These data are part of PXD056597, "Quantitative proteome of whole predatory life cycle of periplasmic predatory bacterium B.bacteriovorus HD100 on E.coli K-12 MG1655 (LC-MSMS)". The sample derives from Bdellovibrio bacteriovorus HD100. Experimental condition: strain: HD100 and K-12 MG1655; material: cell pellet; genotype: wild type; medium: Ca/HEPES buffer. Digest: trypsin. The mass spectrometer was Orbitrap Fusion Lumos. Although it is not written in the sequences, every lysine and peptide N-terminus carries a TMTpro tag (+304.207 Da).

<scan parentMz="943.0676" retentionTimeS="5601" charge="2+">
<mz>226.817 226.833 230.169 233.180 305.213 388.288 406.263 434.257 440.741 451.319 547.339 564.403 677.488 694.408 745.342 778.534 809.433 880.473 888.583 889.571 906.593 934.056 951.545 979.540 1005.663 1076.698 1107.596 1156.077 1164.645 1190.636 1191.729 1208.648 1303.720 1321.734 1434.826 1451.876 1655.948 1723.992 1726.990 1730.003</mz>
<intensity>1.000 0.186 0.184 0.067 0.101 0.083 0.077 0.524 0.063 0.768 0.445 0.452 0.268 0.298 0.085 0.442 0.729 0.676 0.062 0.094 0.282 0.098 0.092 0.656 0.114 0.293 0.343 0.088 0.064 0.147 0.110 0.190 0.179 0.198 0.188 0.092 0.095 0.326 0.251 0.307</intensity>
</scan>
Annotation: {"451.319": "y(1)", "564.403": "y(2)", "677.488": "y(3)", "778.534": "y(4)", "906.593": "y(5)", "1005.663": "y(6)", "1076.698": "y(7)", "1191.729": "y(8)", "1451.876": "y(10)", "434.257": "b(1)", "547.339": "b(2)", "694.408": "b(3)", "809.433": "b(4)", "880.473": "b(5)", "979.540": "b(6)", "1107.596": "b(7)", "1208.648": "b(8)", "1321.734": "b(9)", "1434.826": "b(10)", "888.583": "y(5)-H2O", "889.571": "y(5)-NH3", "1190.636": "b(8)-H2O", "1303.720": "b(9)-H2O", "406.263": "a(1)", "951.545": "a(6)", "934.056": "parent-H2O^2+", "305.213": "whole tag"}
Candidate: ELFDAVQTLLK (near certain)
Elemental formula: C75[13C]14H147N15[15N]4O24 | Error: -0.6 ppm | Explained intensity: 74% | Species: Bdellovibrio bacteriovorus | Stretches of unproven order: none